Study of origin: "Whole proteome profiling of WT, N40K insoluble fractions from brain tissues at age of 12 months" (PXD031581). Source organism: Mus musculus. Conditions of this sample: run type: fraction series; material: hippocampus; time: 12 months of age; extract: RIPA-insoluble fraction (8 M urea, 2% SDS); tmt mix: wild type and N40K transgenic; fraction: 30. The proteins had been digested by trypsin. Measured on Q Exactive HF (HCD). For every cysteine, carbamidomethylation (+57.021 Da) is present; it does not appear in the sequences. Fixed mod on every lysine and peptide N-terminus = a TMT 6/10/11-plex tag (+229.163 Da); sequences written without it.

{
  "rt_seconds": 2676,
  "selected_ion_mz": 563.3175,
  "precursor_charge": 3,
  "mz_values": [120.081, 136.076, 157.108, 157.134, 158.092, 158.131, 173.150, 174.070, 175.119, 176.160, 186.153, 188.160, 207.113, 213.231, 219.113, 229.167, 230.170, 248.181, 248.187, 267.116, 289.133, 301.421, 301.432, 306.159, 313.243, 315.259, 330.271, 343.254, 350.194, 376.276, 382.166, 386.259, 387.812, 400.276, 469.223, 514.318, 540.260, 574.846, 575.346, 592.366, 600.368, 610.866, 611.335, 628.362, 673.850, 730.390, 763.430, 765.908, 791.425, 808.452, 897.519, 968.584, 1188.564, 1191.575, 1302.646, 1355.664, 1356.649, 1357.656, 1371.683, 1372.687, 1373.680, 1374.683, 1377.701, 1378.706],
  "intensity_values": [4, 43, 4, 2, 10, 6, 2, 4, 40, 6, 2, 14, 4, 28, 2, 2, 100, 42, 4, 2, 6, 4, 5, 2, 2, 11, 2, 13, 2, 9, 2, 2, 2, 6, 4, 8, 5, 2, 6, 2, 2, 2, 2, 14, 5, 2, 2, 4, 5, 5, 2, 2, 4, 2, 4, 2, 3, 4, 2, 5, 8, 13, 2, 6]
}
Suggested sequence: IGNNYKAYMR
Chance of being right: 0.99
Mods: only the fixed ones | Chemical formula: C70[13C]8H124N18[15N]2O19S | Calculated monoisotopic mass: 1686.9281 Da | Intensity explained: 54% | Protein: Synapsin-2 (Syn2, Q64332)
Peak assignments: 175.119 y1 +R | 306.159 y2 +M | 469.223 y3 +Y | 540.260 y4 +A | 897.519 y5 +K | 343.254 b1 +I | 400.276 b2 +G | 514.318 b3 +N | 628.362 b4 +N | 791.425 b5 +Y | 574.846 b6++ +K | 157.108 y1-H2O | 158.092 y1-NH3 | 289.133 y2-NH3 | 611.335 b4-NH3 | 315.259 a1 | 600.368 a4 | 763.430 a5 | 592.366 internal YKA | 136.076 Imm-Y | 230.170 whole tag